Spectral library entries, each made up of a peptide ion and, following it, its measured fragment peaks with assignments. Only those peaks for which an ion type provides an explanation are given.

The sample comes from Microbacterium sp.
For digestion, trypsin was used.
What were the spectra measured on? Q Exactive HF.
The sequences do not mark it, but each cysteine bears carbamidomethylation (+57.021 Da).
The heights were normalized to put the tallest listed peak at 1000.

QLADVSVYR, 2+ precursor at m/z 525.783
86.097	177 "immonium L/I"
175.119	197 "y1"
187.108	113 "internal VS"
214.154	736 "a2"
224.139	370 "b2-18"
296.158	175 "b3-17"
321.154	136 "y2-17"
410.202	119 "b4-18"
411.188	141 "b4-17"
516.777	113 "precursor-18^2+"
623.351	837 "y5"
738.377	548 "y6"
809.413	1000 "y7"
922.491	124 "y8"
Conf.: 99%

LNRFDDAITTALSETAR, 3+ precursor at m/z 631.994
175.118	94 "y1"
563.277	832 "y5"
676.365	717 "y6"
747.398	505 "y7"
761.355	187 "b6"
832.393	1000 "b7"
848.444	348 "y8"
917.480	139 "a8"
945.479	179 "b8"
949.492	445 "y9"
Conf.: 99%

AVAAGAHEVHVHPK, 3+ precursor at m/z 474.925
110.072	189 "immonium H"
129.102	98 "y1-18"
143.118	1000 "a2"
147.113	99 "y1"
171.113	396 "b2"
200.103	29 "internal AAG"
226.155	104 "y2-18"
235.119	40 "internal HP"
242.150	50 "b3"
244.166	492 "y2"
381.224	49 "y3"
626.831	99 "y12^2+"
716.421	46 "y6"
845.465	37 "y7"
Conf.: 99%